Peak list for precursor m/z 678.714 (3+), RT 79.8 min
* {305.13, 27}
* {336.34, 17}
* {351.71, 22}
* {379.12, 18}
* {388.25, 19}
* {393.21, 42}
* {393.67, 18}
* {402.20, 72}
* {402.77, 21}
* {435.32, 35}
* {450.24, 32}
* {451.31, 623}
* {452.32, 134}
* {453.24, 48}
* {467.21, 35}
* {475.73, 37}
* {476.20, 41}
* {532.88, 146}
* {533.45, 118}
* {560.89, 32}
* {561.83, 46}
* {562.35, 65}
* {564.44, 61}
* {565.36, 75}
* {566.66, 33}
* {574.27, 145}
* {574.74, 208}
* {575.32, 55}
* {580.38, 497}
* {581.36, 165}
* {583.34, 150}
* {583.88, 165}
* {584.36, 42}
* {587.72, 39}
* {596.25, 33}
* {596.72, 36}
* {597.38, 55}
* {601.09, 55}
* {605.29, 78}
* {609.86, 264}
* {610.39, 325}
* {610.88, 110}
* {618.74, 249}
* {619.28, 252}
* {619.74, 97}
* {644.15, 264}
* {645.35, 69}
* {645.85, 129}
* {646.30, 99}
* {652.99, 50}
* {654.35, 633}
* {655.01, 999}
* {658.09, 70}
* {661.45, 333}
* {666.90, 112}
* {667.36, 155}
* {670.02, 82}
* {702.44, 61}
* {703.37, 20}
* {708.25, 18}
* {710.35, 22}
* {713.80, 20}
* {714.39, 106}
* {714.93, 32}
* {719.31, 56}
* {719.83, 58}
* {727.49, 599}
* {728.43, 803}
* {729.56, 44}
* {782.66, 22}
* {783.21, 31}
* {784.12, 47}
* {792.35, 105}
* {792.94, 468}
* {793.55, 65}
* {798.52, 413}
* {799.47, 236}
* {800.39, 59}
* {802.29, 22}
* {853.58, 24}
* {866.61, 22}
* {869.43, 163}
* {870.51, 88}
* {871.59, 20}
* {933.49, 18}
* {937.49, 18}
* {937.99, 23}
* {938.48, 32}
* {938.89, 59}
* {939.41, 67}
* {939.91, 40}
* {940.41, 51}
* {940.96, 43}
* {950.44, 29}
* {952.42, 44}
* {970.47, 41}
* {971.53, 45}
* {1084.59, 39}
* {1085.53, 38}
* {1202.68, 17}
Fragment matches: 451.31 (y1 +K[TMTpro]), 580.38 (y2 +E), 727.49 (y3 +F), 798.52 (y4 +A), 869.43 (y5 +A), 1084.59 (y7 +NT), 666.90 (y9^2+ +TF), 565.36 (b2 +[TMTpro]-FL), 702.44 (b3 +H), 532.88 (b6^2+ +TFN), 583.34 (b7^2+ +T), 619.28 (b8^2+ +A), 654.35 (b9^2+ +A), 562.35 (y2-H2O), 574.27 (b7-H2O^2+), 609.86 (b8-H2O^2+), 792.35 (b11^2+ or y11^2+), 581.36 (y2 13C), 703.37 (b3 13C), 799.47 (y4 13C), 870.51 (y5 13C)
Sequence: [TMTpro]-FLHTFNTAAFEK[TMTpro] 99%
PTMs: a TMTpro tag on the N-terminus and a TMTpro tag on K12
Chemical formula: C84[13C]14H146N18[15N]4O24
Bonds covered: 9 of 11
Precursor neutral mass: 2033.120 Da
Order not shown by the fragments: F1-L2, T4-F5

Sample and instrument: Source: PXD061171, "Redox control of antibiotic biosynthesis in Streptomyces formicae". The sample was prepared from Streptomyces formicae. Sample conditions: material: whole-cell biomass; medium: SFM agar; time: 5 days growth. Proteins were subjected to digestion with trypsin. Mass spectrometer Orbitrap Eclipse, fragmentation CID. Expect fragment mass errors of up to 0.5 m/z.